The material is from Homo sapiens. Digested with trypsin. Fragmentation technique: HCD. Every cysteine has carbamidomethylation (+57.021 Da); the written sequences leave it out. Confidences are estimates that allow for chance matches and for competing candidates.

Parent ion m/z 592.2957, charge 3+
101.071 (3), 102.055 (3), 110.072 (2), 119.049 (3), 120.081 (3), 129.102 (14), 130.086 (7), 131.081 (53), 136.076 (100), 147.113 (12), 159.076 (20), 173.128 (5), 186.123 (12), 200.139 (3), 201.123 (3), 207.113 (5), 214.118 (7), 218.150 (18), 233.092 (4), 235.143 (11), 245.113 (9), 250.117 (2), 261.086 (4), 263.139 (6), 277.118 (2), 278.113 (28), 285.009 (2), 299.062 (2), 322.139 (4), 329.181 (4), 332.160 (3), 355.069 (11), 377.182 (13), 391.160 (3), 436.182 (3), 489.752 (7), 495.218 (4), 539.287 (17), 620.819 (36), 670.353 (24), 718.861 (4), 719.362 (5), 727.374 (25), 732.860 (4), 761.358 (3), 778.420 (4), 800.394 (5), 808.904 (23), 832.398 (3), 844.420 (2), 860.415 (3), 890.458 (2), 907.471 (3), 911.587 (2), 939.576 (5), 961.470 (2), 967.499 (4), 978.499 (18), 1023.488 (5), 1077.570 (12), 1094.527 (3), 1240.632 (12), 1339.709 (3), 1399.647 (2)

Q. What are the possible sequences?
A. SAYNVYVAERFQEAK
Confidence: 99%

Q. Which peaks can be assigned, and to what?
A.
mz,ion
101.071,Q immonium
102.055,E immonium
120.081,F immonium
129.102,y1-H2O
130.086,y1-NH3
131.081,a2
136.076,Y immonium
147.113,y1
159.076,b2
186.123,internal NV-CO
200.139,y2-H2O
201.123,y2-NH3
214.118,internal NV
218.150,y2
235.143,internal VY-CO
250.117,internal YN-CO
263.139,internal VY
278.113,internal YN
322.139,b3
329.181,y3-H2O
377.182,internal YNV
436.182,b4
489.752,y8++
539.287,y9++
620.819,y10++
670.353,y11++
718.861,y12-NH3++
719.362,y12-NH3++ 13C
727.374,y12++
778.420,y6
800.394,y13-NH3++
808.904,y13++
844.420,y14++
961.470,y8-NH3
978.499,y8
1077.570,y9
1240.632,y10
1339.709,y11

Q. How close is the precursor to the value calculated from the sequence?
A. -1.9 ppm, based on a calculated m/z of 592.2968.

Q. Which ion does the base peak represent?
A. m/z 136.076: Y immonium, the immonium ion of tyrosine.